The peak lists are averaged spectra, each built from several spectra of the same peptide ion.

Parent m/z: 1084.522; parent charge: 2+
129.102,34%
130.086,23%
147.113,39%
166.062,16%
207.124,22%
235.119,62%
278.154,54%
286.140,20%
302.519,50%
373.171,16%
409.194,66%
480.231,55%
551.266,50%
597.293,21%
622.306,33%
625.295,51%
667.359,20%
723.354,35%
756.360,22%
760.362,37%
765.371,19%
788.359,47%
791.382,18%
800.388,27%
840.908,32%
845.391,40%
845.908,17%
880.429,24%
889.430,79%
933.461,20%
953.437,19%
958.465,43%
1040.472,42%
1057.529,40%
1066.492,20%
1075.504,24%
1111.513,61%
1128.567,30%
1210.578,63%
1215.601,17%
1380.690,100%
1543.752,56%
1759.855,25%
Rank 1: TTTSPHYGIVASTETAAAMMK, probability 99%
PTMs: none; Chemical formula: C92H150N24O32S2; Bond coverage: 15 of 20; Organism: Escherichia coli
Fragment matches: y1 147.113 | y2 278.154 | y3 409.194 | y4 480.231 | y5 551.266 | y6 622.306 | y7 723.354 | y9 953.437 | y10 1040.472 | y11 1111.513 | y12 1210.578 | y14 1380.690 | y15 1543.752 | y16++ 840.908 | y17++ 889.430 | b6 625.295 | b7 788.359 | b9 958.465 | b10 1057.529 | b11 1128.567 | b12 1215.601 | b18 1759.855 | b18++ 880.429 | y1-H2O 129.102 | y1-NH3 130.086 | b3-H2O 286.140 | b4-H2O 373.171 | b16-H2O++ 800.388 | a6 597.293 | a7 760.362 | internal PH-CO 207.124 | internal PH 235.119 | internal PHYGIV 667.359

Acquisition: This sample is of Escherichia coli origin. MS/MS fragmentation: HCD.